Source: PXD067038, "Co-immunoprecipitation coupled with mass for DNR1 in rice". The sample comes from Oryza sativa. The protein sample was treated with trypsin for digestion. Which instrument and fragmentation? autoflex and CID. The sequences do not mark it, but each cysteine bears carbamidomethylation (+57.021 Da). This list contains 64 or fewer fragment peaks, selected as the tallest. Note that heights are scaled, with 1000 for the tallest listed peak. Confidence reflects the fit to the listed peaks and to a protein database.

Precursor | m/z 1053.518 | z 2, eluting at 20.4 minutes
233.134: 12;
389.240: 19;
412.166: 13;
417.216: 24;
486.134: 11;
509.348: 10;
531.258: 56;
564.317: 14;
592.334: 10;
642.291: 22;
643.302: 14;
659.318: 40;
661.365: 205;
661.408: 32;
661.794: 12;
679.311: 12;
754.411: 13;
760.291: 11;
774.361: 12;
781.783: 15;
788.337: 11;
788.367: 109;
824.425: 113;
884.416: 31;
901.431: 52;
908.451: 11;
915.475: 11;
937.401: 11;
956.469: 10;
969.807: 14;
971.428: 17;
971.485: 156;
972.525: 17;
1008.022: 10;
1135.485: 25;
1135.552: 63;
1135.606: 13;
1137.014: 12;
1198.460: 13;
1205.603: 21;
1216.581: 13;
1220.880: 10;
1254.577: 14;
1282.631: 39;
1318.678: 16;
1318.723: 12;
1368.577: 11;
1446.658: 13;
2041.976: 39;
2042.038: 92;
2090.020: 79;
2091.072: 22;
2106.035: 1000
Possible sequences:
1. M[Oxidation]IGVNQELAYFYPELFR (99%)
Mods: oxidation on M1 | Elemental formula: C99H144N22O27S | Calculated mass: 2105.0292 Da | Backbone bonds with an ion: 9 of 16 | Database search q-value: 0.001 | Observed mass: 2105.021 Da | Specificity: one end was not made by the enzyme
Marked peaks:
233.134  a2
417.216  b4
531.258  b5
564.317  y4
642.291  b6-NH3
659.318  b6
661.365  y5
788.367  b7
824.425  y6
884.416  b8-NH3
901.431  b8
971.485  y7
1135.552  b10
1205.603  y9
1282.631  b11
1318.678  y10
2106.035  precursor